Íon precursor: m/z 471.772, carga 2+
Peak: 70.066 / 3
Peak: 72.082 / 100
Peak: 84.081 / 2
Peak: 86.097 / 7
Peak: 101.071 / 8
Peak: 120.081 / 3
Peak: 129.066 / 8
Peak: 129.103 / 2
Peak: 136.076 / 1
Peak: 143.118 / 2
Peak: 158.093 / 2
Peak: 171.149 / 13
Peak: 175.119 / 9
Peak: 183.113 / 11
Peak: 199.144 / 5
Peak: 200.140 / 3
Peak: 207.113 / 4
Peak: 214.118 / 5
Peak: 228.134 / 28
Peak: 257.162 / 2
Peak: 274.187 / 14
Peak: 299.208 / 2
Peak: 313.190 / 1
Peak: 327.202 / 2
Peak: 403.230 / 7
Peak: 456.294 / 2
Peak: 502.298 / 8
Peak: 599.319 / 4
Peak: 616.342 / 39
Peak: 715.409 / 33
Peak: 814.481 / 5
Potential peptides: {"GAVVNVEVR": "secure"}
Molecular formula: C40H71N13O13; Calculated mass: 941.5294 Da; Intensity explained: 89%; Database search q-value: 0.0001; Protein: Protease DO family protein (MXAN_0934, Q1DDS8); Organism: Myxococcus xanthus; Measured neutral mass: 941.529 Da; Order not fixed by the main ion series: G1-A2
Assigned peaks:
Peak: 70.066 / 3 = n/a
Peak: 72.082 / 100 = V immonium
Peak: 84.081 / 2 = n/a
Peak: 86.097 / 7 = n/a
Peak: 101.071 / 8 = a(2)
Peak: 120.081 / 3 = n/a
Peak: 129.066 / 8 = b(2)
Peak: 129.103 / 2 = n/a
Peak: 136.076 / 1 = n/a
Peak: 143.118 / 2 = n/a
Peak: 158.093 / 2 = y(1)-NH3
Peak: 171.149 / 13 = int. VV-CO
Peak: 175.119 / 9 = y(1)
Peak: 183.113 / 11 = n/a
Peak: 199.144 / 5 = int. VV
Peak: 200.140 / 3 = a(3)
Peak: 207.113 / 4 = n/a
Peak: 214.118 / 5 = int. VN
Peak: 228.134 / 28 = b(3)
Peak: 257.162 / 2 = y(2)-NH3
Peak: 274.187 / 14 = y(2)
Peak: 299.208 / 2 = a(4)
Peak: 313.190 / 1 = int. VVN
Peak: 327.202 / 2 = b(4)
Peak: 403.230 / 7 = y(3)
Peak: 456.294 / 2 = n/a
Peak: 502.298 / 8 = y(4)
Peak: 599.319 / 4 = y(5)-NH3
Peak: 616.342 / 39 = y(5)
Peak: 715.409 / 33 = y(6)
Peak: 814.481 / 5 = y(7)

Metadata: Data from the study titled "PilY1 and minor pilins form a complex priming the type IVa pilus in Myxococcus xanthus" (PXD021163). The sample originates from Myxococcus xanthus DK 1622. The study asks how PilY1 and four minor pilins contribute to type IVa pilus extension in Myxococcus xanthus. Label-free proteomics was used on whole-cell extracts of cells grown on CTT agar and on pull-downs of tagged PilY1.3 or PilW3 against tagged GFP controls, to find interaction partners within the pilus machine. Experimental condition: strain: DK1622 derivative. Digestion protease: trypsin. Data acquired on Q Exactive.